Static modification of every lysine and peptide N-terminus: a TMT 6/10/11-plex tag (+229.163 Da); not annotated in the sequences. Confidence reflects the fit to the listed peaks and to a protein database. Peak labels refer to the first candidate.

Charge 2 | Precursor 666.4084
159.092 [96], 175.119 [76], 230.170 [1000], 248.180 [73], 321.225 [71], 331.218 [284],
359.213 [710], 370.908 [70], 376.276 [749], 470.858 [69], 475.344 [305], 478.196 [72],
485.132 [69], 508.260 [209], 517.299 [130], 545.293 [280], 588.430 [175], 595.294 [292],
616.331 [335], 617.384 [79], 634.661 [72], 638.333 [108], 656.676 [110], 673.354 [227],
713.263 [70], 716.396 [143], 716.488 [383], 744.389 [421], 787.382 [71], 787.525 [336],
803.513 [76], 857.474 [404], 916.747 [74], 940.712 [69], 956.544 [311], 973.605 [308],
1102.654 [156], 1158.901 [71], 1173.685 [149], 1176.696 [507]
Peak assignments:
  376.276 y1 +K
  475.344 y2 +V
  588.430 y3 +L
  716.488 y5 +GA
  787.525 y6 +A
  973.605 y7 +W
  359.213 b1 +E
  545.293 b2 +W
  616.331 b3 +A
  673.354 b4 +G
  744.389 b5 +A
  857.474 b6 +L
  956.544 b7 +V
  331.218 a1
  517.299 a2
  716.396 a5
  159.092 imm W
  230.170 whole tag
Best hit: EWAGALVK
P(correct): 0.99
Mods: only the fixed ones
Mass error: +0.6 ppm
Intensity explained: 72%
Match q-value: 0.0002
From protein: RB1-inducible coiled-coil protein 1 (RB1CC1, A0A8C0PFM2)
Protein positions: 514-521
Organism: Canis lupus
Stretches of unproven order: none

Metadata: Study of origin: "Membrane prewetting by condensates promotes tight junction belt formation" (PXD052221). This sample is of Canis lupus familiaris origin. Experimental condition: strain: MDCK-II. Cleavage enzyme: trypsin. Measured on Orbitrap Fusion Lumos.